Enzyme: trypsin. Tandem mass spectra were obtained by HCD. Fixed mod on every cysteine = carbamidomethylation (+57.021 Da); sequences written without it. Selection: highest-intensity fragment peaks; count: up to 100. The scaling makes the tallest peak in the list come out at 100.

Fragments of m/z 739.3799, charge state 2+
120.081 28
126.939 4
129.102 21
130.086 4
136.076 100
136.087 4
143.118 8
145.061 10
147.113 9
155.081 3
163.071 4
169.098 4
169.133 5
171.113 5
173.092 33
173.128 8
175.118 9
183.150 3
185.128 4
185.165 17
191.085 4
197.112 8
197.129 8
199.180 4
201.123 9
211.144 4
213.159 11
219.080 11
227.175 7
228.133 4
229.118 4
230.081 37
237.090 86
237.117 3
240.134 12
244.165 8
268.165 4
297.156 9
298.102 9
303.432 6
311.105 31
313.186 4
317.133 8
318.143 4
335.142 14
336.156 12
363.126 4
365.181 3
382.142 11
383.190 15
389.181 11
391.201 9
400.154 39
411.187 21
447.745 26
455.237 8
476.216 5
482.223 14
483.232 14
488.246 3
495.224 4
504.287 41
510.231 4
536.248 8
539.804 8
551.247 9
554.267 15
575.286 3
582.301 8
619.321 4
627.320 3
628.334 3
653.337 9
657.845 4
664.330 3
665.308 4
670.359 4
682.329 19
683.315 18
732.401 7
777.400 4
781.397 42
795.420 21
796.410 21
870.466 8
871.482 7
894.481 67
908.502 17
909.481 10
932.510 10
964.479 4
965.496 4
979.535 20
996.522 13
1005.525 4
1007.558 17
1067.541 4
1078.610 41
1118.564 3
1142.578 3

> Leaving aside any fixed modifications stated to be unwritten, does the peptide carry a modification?
Yes. Present: oxidation on M13.

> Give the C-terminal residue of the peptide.
Alanine, i.e. A.

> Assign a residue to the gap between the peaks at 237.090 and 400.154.
Taking the difference yields 163.064, in agreement with tyrosine (Y), residue mass 163.063.

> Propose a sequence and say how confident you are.
VPAAGWAQILAYM(+15.99)A
ID confidence: 0.99

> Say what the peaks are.
- y2, 237.090
- y3, 400.154
- b2, 197.129
- b3, 268.165
- b6, 582.301
- b7, 653.337
- b8, 781.397
- b9, 894.481
- b10, 1007.558
- b11, 1078.610
- y2-CH4SO, 173.092
- y2-H2O, 219.080
- y3-CH4SO, 336.156
- y3-H2O, 382.142
- a2, 169.133
- internal PAA, 240.134
- internal PAAG, 297.156
- internal AQI, 313.186
- internal PAAGW, 483.232
- internal LAYM(+15.99), 495.224
- internal PAAGWA, 554.267
- imm Y, 136.076

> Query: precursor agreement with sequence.
Error +1.2 ppm vs. calculated m/z 739.3790.